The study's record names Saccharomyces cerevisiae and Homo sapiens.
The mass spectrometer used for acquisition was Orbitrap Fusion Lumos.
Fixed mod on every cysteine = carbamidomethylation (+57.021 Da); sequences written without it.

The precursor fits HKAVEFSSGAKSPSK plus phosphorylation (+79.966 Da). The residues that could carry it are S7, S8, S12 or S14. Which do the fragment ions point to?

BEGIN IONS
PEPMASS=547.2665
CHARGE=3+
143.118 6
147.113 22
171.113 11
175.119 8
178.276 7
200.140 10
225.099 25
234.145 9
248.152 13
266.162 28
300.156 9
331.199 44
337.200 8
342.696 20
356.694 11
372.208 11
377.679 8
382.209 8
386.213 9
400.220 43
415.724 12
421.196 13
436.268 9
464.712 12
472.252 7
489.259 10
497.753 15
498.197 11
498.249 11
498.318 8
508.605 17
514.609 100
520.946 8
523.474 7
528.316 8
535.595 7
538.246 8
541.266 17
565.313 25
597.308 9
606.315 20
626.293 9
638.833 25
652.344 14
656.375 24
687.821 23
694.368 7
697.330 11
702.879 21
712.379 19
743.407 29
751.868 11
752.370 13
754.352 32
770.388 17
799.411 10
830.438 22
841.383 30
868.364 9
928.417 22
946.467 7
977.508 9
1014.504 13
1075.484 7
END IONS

A fit to y(2) at 234.145 and y(3) at 331.199 is obtained with S12 and not with S14. There is a fit between y(6) at 697.330, y(7) at 754.352 and b(10) at 1014.504 and S12, and none between y(6) at 697.330, y(7) at 754.352 and b(10) at 1014.504 and S8. A fit to y(8)++ at 421.196, y(7) at 754.352 and y(8) at 841.383 is obtained with S12 and not with S7. Site: S12. Peptide: HKAVEFSSGAKS(ph)PSK.

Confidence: 0.99
Fragment matches: 143.118 internal-AV-CO; 147.113 y(1); 171.113 internal-AV; 200.140 internal-KA; 234.145 y(2); 248.152 b(2)-H2O; 266.162 b(2); 300.156 internal-AVE; 331.199 y(3); 337.200 b(3); 356.694 b(6)++; 372.208 y(8)-H3PO4++; 377.679 y(7)++; 415.724 y(9)-H3PO4++; 421.196 y(8)++; 436.268 b(4); 464.712 y(9)++; 489.259 y(10)-H3PO4++; 498.197 y(4); 514.609 parent-H3PO4+++; 528.316 y(5)-H3PO4; 538.246 y(10)++; 541.266 parent-H2O+++; 565.313 b(5); 606.315 b(12)-H3PO4++; 626.293 y(5); 638.833 y(13)-H3PO4++; 656.375 y(7)-H3PO4; 687.821 y(13)++; 694.368 b(6)-H2O; 697.330 y(6); 702.879 y(14)-H3PO4++; 712.379 b(6); 743.407 y(8)-H3PO4; 751.868 y(14)++; 752.370 y(14)++ isotope; 754.352 y(7); 799.411 b(7); 830.438 y(9)-H3PO4; 841.383 y(8); 928.417 y(9); 977.508 y(10)-H3PO4; 1014.504 b(10); 1075.484 y(10)